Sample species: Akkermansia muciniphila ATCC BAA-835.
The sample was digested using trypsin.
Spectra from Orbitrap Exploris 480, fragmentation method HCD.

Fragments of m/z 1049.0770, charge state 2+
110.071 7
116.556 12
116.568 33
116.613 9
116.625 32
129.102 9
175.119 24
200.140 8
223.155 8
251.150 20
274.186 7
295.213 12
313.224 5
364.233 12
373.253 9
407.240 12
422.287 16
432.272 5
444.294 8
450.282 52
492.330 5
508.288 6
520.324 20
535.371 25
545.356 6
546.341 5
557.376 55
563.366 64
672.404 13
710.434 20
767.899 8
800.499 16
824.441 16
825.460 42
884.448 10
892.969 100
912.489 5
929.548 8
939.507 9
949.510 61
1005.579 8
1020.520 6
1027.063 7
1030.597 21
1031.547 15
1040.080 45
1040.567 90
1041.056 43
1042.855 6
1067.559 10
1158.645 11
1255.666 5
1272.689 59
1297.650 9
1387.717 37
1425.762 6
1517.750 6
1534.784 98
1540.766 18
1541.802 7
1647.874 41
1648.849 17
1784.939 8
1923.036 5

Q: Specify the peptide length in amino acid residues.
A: 18 residues in total.

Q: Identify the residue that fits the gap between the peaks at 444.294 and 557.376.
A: The step is 113.082; leucine or isoleucine (L/I) has residue mass 113.084 and matches it.

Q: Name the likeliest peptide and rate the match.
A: AKLHIFDNQTEKDLAVVR
Confidence: secure, 99%

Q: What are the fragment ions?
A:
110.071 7 immonium H
116.556 12 ?
116.568 33 ?
116.613 9 ?
116.625 32 ?
129.102 9 ?
175.119 24 y1
200.140 8 b2
223.155 8 internal LH-CO
251.150 20 internal LH
274.186 7 y2
295.213 12 b3-H2O
313.224 5 b3
364.233 12 internal LHI
373.253 9 y3
407.240 12 ?
422.287 16 a4
432.272 5 b4-H2O
444.294 8 y4
450.282 52 b4
492.330 5 internal KLHI
508.288 6 ?
520.324 20 ?
535.371 25 a5
545.356 6 b5-H2O
546.341 5 b5-NH3
557.376 55 y5
563.366 64 b5
672.404 13 y6
710.434 20 b6
767.899 8 y13^2
800.499 16 y7
824.441 16 y14^2
825.460 42 b7
884.448 10 y15-NH3^2
892.969 100 y15^2
912.489 5 b16^2
929.548 8 y8
939.507 9 b8
949.510 61 y16^2
1005.579 8 ?
1020.520 6 ?
1027.063 7 ?
1030.597 21 y9
1031.547 15 ?
1040.080 45 precursor-H2O^2
1040.567 90 precursor-NH3^2
1041.056 43 ?
1042.855 6 ?
1067.559 10 b9
1158.645 11 y10
1255.666 5 y11-NH3
1272.689 59 y11
1297.650 9 b11
1387.717 37 y12
1425.762 6 b12
1517.750 6 y13-NH3
1534.784 98 y13
1540.766 18 b13
1541.802 7 ?
1647.874 41 y14
1648.849 17 ?
1784.939 8 y15
1923.036 5 b17